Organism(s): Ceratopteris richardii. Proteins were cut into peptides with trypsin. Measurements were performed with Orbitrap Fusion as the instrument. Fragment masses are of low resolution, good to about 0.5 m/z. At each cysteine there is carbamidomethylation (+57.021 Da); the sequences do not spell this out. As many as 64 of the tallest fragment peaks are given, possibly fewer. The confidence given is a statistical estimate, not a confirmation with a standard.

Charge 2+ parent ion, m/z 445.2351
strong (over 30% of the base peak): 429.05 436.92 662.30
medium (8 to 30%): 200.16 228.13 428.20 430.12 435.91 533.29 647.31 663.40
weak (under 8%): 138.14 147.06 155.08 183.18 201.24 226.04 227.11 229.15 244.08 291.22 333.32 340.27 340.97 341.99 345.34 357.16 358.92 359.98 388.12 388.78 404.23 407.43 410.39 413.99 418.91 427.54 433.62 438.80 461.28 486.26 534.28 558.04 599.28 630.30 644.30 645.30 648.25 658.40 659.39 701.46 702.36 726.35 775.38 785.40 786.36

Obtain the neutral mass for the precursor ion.
888.456 Da, i.e. (m/z − 1.00728) × 2.

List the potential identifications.
* NLEELGSK [0.99]

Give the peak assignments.
200.16 a2 | 228.13 b2 | 291.22 y3 | 357.16 b3 | 388.12 y7^2+ | 404.23 y4 | 435.91 precursor-H2O^2+ | 533.29 y5 | 534.28 y5 iso1 | 644.30 y6-H2O | 662.30 y6 | 663.40 y6 iso1 | 775.38 y7

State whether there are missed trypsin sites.
No missed cleavages.

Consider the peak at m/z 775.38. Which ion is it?
The ion observed at m/z 775.38 is y7. It represents the last 7 residues (LEELGSK), charge 1+.